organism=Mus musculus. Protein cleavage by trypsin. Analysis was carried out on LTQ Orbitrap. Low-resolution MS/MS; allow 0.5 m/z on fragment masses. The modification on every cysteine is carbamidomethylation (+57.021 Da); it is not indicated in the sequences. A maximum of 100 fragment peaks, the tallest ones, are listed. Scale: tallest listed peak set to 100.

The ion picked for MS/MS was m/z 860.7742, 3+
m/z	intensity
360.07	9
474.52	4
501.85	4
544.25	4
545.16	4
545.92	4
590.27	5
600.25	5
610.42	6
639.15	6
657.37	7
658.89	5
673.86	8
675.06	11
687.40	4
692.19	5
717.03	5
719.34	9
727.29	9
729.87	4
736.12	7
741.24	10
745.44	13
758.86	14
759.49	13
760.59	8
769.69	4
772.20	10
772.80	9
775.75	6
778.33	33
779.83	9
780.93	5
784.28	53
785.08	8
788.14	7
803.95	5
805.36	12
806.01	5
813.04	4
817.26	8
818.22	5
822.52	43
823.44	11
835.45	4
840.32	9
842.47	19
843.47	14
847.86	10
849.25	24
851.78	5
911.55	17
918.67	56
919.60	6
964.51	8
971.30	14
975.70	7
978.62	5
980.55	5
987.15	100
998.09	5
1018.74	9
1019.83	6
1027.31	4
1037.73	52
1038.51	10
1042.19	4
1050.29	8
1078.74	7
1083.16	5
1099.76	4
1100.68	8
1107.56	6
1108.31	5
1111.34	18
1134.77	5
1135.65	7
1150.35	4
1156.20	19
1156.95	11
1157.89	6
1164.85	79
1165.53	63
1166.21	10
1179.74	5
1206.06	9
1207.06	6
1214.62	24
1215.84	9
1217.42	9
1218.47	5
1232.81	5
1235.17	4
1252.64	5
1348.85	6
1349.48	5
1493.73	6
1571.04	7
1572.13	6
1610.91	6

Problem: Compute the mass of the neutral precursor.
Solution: Neutral mass: 2579.301 Da; formula: (m/z − 1.00728) × 3.

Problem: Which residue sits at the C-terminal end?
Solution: K, lysine.

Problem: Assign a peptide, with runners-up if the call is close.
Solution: DDEFTHLYTLIVR[+6.0201]PDNTYEVK[+6.0201]
Posterior probability: 99%

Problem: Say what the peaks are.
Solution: 544.25 y4, 759.49 y6, 1232.81 y10, 918.67 y15^2, 987.15 y16^2, 1037.73 y17^2, 1111.34 y18^2, 784.28 y19^3, 822.52 y20^3, 360.07 b3, 745.44 b6, 1348.85 b11, 675.06 b11^2, 805.36 b13^2, 911.55 b15^2, 1100.68 b18^2, 1164.85 b19^2, 1214.62 b20^2, 778.33 y19-18^3, 590.27 b5-18, 727.29 b6-18, 840.32 b7-18, 1156.20 b19-18^2, 673.86 y11^2 or b17-18^3, 1206.06 b20-18^2 or b20-17^2, 760.59 y6 iso1

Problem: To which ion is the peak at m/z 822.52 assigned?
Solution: The m/z 822.52 peak is y20^3, meaning the last 20 residues (DEFTHLYTLIVRPDNTYEVK), charge 3+.

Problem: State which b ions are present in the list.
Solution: b3, b6, b11, b13, b15, b18, b19 and b20.